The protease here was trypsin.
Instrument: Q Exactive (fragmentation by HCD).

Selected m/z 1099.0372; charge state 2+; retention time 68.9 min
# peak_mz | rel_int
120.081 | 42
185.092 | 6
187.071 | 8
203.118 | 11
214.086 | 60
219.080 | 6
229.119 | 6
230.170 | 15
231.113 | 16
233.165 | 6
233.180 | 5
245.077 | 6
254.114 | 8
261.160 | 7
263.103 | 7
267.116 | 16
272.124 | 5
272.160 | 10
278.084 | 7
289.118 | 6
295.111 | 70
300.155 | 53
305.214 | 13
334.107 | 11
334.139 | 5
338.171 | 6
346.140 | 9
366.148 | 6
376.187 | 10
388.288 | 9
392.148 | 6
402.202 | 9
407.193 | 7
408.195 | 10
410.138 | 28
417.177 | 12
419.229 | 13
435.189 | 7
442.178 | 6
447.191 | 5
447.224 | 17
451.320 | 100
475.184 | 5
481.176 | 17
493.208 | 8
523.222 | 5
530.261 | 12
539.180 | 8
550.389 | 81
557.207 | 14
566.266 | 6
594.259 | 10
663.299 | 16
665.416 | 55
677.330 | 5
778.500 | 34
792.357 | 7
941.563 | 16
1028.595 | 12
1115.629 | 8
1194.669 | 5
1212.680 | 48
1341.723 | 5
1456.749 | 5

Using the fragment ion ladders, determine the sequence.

For the precursor at m/z 1099.0372 in charge state 2+, the neutral mass is 2196.060 Da.

y ions, from the C-terminus, starting at water plus a proton (19.018):
y1 451.320: +432.302 = K(+304.21)
y2 550.389: +99.069 = V
y3 665.416: +115.027 = D
y4 778.500: +113.084 = L/I
y5 941.563: +163.063 = Y
y6 1028.595: +87.032 = S
y7 1115.629: +87.034 = S
y8 1212.680: +97.051 = P
y9 1341.723: +129.043 = E
y10 1456.749: +115.026 = D
What is left from the last y ion to MH+: 740.32 = a gap that this step does not resolve

b series, reading in from the N-terminus, initial value a proton (1.007):
b(n) 187.071: +186.064 = a mass that would fit W, or A + D, or E + G
b(n) 300.155: +113.084 = L/I
b(n) 447.224: +147.069 = F
b(n) 594.259: +147.035 = M(+15.99)

The complement of y 1456.749 lies 147.07 from b 594.259: F

Reading, N- to C-terminus: <gap 186.064>LFM(ox)FDEPSSYLDVK(tmtpro) (unresolved stretches are given as masses). Mass does not tell L from I, so L stands for either.

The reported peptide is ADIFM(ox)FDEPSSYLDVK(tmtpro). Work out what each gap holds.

AD accounts for the 186.064 gap (calc. 186.064).
Peptide mass: 2196.062 Da (calculated).

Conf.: 99%
Annotation:
immonium F: 120.08
int. PS: 185.09
b2: 187.07
int. DI: 229.12
int. IF-CO: 233.17
int. DE: 245.08
int. PSS-H2O: 254.11
int. IF: 261.16
int. FD: 263.10
int. FM(ox)-CO: 267.12
int. PSS: 272.12
a3: 272.16
int. FM(ox): 295.11
b3: 300.16
tag ion: 305.21
int. DIF: 376.19
int. FDE: 392.15
int. IFM(ox): 408.20
int. M(ox)FD: 410.14
a4: 419.23
int. PSSY: 435.19
int. FM(ox)F: 442.18
b4: 447.22
y1: 451.32
int. DIFM(ox): 523.22
b5-CH4SO: 530.26
int. M(ox)FDE: 539.18
y2: 550.39
int. FM(ox)FD: 557.21
a5: 566.27
b5: 594.26
int. PSSYLD: 663.30
y3: 665.42
b6-CH4SO: 677.33
y4: 778.50
b7-CH4SO: 792.36
y5: 941.56
y6: 1028.60
y7: 1115.63
y8-H2O: 1194.67
y8: 1212.68
y9: 1341.72
y10: 1456.75